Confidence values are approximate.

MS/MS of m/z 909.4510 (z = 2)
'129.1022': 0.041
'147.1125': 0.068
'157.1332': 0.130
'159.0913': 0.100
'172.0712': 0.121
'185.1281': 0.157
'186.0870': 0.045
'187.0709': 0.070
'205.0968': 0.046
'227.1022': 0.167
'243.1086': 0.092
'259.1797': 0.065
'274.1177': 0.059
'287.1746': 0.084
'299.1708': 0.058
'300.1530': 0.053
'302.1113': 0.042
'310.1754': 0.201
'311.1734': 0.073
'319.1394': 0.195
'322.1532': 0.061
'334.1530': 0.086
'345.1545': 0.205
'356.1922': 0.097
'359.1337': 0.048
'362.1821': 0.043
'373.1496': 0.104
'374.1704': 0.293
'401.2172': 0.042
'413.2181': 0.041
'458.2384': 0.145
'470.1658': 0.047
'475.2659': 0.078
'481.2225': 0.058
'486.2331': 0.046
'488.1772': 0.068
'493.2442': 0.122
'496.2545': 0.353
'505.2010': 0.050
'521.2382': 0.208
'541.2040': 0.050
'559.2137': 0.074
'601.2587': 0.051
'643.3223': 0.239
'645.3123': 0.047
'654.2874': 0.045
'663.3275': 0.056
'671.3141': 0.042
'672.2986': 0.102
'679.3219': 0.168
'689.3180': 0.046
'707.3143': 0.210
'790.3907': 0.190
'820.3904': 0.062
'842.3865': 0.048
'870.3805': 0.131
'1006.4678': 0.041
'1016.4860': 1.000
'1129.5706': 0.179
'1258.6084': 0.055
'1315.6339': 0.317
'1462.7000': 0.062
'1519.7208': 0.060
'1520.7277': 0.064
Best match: LANGFGEIPEFFWYK, 0.99
Modified residues: none; Formula: C91H120N18O22; Theoretical neutral mass: 1816.8825 Da; Intensity explained: 73%; Backbone bonds with an ion: 12 of 14; Source protein: Larval serum protein 1 gamma chain (Lsp1gamma, P11997); Measured neutral mass: 1816.887 Da
Fragment assignments: y1-H2O 129.1022, y1 147.1125, a2 157.1332, immonium W 159.0913, internal NG 172.0712, b2 185.1281, internal AN 186.0870, internal GE 187.0709, internal GF 205.0968, internal PE 227.1022, internal ANG 243.1086, b3 299.1708, internal GEI 300.1530, y2 310.1754, internal NGF 319.1394, internal FW 334.1530, b4 356.1922, internal PEF 374.1704, internal FFW 481.2225, b5-NH3 486.2331, y3 496.2545, internal PEFF 521.2382, y4 643.3223, b7-H2O 671.3141, b7-NH3 672.2986, b7 689.3180, internal PEFFW 707.3143, y5 790.3907, internal PEFFWY 870.3805, y7 1016.4860, y8 1129.5706, y9 1258.6084, y10 1315.6339, y11 1462.7000, y12 1519.7208, y12+i 1520.7277

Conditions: Sample from Drosophila melanogaster. Recorded for this sample: material: larval hemolymph; genotype: fat body Mgat2-V5-TurboID (Golgi-targeted); treatment: wing disc ablation. Proteolytic enzyme: trypsin. Tandem mass spectra were obtained on Q Exactive by means of HCD fragmentation.